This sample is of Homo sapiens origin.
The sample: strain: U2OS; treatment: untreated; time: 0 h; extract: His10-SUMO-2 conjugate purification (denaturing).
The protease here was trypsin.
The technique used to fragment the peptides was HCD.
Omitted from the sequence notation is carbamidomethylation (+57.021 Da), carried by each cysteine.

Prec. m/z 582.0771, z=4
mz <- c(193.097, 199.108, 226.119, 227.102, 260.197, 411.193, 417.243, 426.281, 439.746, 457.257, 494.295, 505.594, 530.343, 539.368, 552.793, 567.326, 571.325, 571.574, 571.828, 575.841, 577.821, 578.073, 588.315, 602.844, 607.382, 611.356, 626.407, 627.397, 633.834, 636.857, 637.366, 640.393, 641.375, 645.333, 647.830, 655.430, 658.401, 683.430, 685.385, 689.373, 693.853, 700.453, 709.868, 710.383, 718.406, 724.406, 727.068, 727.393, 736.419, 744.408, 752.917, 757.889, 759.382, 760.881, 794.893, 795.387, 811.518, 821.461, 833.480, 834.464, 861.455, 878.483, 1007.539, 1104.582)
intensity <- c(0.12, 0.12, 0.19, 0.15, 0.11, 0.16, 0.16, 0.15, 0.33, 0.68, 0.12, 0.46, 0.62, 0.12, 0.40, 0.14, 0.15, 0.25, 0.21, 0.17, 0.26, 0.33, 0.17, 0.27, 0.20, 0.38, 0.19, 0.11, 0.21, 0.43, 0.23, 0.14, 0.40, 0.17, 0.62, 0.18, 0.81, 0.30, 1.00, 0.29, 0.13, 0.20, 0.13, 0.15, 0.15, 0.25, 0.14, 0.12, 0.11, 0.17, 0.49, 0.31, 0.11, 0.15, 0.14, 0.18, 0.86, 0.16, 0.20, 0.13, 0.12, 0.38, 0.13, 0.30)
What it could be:
1. (+43.01)-ILRLSGKPQNAPEGYQNRLK | 99%
Precursor mass error: +3.4 ppm; Bonds covered: 15 of 19; Protein: Cell division cycle protein 20 homolog (CDC20, Q12834); Residues: 130-149; Measured neutral mass: 2324.279 Da; Order not shown by the fragments: I1-R3, P8-Q9, N17-R18
Matched peaks:
ion	m/z
PE-CO internal	199.108
PQ internal	226.119
PE internal	227.102
y2	260.197
b3	426.281
y7 2+	439.746
y13 3+	505.594
y4	530.343
b4	539.368
y9 2+	552.793
b10-NH3 2+	567.326
b10 2+	575.841
prec-NH3 4+	577.821
prec-NH3 4+ 13C	578.073
y10 2+	588.315
b11-NH3 2+	602.844
b11 2+	611.356
b5	626.407
y5-NH3	641.375
y11 2+	645.333
a6	655.430
y5	658.401
b6	683.430
b18 3+	689.373
b13 2+	724.406
b19 3+	727.068
b14-NH3 2+	744.408
b14 2+	752.917
y13 2+	757.889
b7	811.518
y6	821.461
y7-NH3	861.455
y7	878.483
y8	1007.539
y9	1104.582